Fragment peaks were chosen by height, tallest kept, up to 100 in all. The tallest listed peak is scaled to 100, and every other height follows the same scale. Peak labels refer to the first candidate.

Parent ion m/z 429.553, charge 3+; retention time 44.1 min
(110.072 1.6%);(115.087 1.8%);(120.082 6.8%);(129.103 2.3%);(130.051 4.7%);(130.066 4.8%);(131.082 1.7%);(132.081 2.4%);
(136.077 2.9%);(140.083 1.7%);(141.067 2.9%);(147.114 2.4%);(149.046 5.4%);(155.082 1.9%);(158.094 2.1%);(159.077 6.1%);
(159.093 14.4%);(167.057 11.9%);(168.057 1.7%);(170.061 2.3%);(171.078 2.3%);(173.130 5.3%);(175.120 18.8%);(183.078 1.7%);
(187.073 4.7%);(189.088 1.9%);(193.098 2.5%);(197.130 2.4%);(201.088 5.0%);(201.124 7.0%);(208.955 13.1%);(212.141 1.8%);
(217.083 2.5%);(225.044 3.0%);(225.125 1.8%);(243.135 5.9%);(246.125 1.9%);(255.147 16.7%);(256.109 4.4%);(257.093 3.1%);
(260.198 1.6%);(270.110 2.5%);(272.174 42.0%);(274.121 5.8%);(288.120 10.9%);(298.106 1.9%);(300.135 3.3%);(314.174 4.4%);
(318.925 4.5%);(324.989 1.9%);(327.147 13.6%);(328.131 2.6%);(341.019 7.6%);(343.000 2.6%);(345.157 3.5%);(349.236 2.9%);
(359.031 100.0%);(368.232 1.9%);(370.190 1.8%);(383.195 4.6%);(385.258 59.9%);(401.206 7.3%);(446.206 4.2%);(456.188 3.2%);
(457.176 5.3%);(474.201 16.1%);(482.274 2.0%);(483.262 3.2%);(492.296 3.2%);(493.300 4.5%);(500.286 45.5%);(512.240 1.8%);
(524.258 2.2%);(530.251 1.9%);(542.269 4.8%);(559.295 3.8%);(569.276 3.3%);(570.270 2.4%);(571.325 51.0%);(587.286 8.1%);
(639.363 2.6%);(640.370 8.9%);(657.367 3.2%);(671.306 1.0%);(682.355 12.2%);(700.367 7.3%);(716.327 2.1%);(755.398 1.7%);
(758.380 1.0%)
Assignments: y1 at 175.120; y2 at 272.174; y3 at 385.258; y4 at 500.286; y5 at 571.325; y6 at 700.367; b2 at 274.121; b3 at 345.157; b4 at 474.201; b5 at 587.286; b6 at 716.327; y1-NH3 at 158.094; y2-NH3 at 255.147; y3-NH3 at 368.232; y4-H2O at 482.274; y4-NH3 at 483.262; y6-H2O at 682.355; y10-NH3(2+) at 542.269; b2-H2O at 256.109; b3-H2O at 327.147; b4-H2O at 456.188; b5-H2O at 569.276; a2 at 246.125; a4 at 446.206; a5 at 559.295; int(SA-CO) at 131.082; int(SA-H2O) at 141.067; int(SA) at 159.077; int(AE-H2O) at 183.078; int(AD) at 187.073; int(AE) at 201.088; int(EL-H2O) at 225.125; int(EL) at 243.135; int(SAE-H2O) at 270.110; int(SAE) at 288.120; int(AEL) at 314.174; int(SAEL) at 401.206; immonium W at 159.093
Peptide candidates:
  WSAELEADLPR | 99%
Modified residues: none; Share of listed intensity explained: 60%; Bonds covered: 9 of 10; Source protein: tRNA wybutosine-synthesizing protein 2 homolog (TRMT12, Q53H54); Protein's organism: Homo sapiens; Precursor neutral mass: 1285.637 Da; Order taken from the database: W1-S2

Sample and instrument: The analysed material came from Homo sapiens. Peptides were generated by digestion with trypsin. Precursors were fragmented using HCD.